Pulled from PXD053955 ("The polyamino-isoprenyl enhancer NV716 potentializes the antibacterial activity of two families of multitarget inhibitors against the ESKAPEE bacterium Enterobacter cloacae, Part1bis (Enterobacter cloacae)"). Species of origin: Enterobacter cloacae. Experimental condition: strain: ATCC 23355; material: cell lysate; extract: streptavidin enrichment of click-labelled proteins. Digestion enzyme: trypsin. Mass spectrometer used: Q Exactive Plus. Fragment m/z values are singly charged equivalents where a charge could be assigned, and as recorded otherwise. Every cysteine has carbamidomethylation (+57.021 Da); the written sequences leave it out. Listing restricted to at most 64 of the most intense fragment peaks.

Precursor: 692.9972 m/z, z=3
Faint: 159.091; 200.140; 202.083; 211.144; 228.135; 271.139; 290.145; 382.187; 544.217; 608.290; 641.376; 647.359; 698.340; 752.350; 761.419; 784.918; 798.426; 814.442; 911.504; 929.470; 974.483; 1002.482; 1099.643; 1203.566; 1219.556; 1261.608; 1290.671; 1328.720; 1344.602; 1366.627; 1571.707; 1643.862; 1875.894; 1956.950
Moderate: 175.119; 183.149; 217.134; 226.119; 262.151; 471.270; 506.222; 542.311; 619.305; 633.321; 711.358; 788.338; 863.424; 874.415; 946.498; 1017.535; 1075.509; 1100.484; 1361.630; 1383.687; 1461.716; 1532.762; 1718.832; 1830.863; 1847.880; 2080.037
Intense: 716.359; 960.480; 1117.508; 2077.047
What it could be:
- SNKPFHYQDPFPLSEDR (confidence 0.99)
Chemical formula: C94H133N25O29 | Mass error: -0.2 ppm | Intensity explained: 57% | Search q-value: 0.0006 | From protein: Fumarate hydratase class I (HWQ14_17640, A0A7H8UI07) | Protein positions: 2-18 | Measured neutral mass: 2075.970 Da
Ions assigned: y(1) at 175.119 | y(2) at 290.145 | y(4) at 506.222 | y(5) at 619.305 | y(6) at 716.359 | y(7) at 863.424 | y(8) at 960.480 | y(9) at 1075.509 | y(10) at 1203.566 | y(11) at 1366.627 | y(12) 2+ at 752.350 | y(15) at 1875.894 | b(2) at 202.083 | b(6) at 711.358 | b(7) at 874.415 | b(8) at 1002.482 | b(9) at 1117.508 | b(11) at 1361.630 | b(9)-NH3 at 1100.484 | b(11)-NH3 at 1344.602 | a(8) at 974.483 | int. PL-CO at 183.149 | int. PL at 211.144 | int. PFH at 382.187 | int. HYQD at 544.217 | int. PFHYQD at 788.338